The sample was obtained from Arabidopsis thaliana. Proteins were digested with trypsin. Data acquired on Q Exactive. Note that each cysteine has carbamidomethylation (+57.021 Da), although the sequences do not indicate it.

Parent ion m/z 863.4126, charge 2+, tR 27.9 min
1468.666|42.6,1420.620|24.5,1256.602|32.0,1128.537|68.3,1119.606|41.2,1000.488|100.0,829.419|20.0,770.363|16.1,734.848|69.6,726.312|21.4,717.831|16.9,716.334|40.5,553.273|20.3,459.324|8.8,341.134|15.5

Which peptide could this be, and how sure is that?
  VSAPDQQGNLYYNTR | 99%

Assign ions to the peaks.
1000.488: y8, 734.848: y12^2, 1128.537: y9, 1468.666: y12, 716.334: y5, 1256.602: y10, 553.273: y4, 829.419: y6, 770.363: y13^2

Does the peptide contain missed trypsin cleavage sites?
No site was missed.

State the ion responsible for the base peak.
The ion at m/z 1000.488 is y8, corresponding to the last 8 residues (GNLYYNTR), charge 1+.